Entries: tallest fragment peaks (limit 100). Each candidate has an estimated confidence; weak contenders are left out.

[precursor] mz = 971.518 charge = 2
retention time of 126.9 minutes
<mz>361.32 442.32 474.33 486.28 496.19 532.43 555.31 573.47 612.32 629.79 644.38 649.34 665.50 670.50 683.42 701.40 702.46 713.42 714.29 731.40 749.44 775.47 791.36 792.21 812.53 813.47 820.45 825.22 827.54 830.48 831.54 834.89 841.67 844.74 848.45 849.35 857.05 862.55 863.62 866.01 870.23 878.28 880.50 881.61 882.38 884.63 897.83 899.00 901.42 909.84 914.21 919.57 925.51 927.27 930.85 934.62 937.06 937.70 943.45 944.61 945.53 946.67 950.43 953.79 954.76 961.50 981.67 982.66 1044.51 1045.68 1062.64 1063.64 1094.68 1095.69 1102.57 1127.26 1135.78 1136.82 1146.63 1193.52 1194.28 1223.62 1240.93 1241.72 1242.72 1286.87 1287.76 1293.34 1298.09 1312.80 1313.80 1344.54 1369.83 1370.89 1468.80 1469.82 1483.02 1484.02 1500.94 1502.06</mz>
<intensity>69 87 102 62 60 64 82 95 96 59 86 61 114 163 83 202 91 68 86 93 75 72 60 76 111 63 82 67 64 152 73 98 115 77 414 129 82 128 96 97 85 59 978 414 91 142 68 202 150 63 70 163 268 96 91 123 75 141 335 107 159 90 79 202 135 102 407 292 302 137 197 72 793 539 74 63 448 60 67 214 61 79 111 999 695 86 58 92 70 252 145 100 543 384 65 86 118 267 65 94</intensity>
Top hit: VSSGELGAFITPIDITADK[+8.0142] - 99%
Theoretical neutral mass: 1941.0186 Da; Matched intensity: 57%; Cleavages seen: 9 of 18; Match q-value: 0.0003; Neutral mass: 1941.021 Da; Order not fixed by the main ion series: V1-E5, P12-I13, D14-I15, T16-K19
Peaks accounted for: 442.32 is y4 | 670.50 is y6 | 880.50 is y8 | 981.67 is y9 | 1094.68 is y10 | 1241.72 is y11 | 1312.80 is y12 | 1369.83 is y13 | 1483.02 is y14 | 573.47 is b6 | 701.40 is b8 | 848.45 is b9 | 961.50 is b10 | 1062.64 is b11 | 1500.94 is b15 | 862.55 is y8-18 | 612.32 is b7-18 | 683.42 is b8-18 | 830.48 is b9-18 | 1044.51 is b11-18 | 820.45 is a9 | 555.31 is b6-18 or y5 | 702.46 is b8 13C | 831.54 is b9-18 13C | 849.35 is b9 13C | 881.61 is y8 13C | 982.66 is y9 13C | 1045.68 is b11-18 13C | 1063.64 is b11 13C | 1095.69 is y10 13C | 1242.72 is y11 13C | 1313.80 is y12 13C | 1370.89 is y13 13C

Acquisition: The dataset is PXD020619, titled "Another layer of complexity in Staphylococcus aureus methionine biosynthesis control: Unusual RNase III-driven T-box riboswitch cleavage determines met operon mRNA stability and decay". Sample species: Staphylococcus aureus subsp. aureus str. Newman. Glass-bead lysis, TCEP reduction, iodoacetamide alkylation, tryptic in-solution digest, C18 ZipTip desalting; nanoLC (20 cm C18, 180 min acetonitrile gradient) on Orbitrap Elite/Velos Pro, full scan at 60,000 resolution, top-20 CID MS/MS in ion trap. The enzyme used for digestion was trypsin. Peptide fragmentation: CID. Fragments were measured at unit resolution, so match them within 0.5 m/z.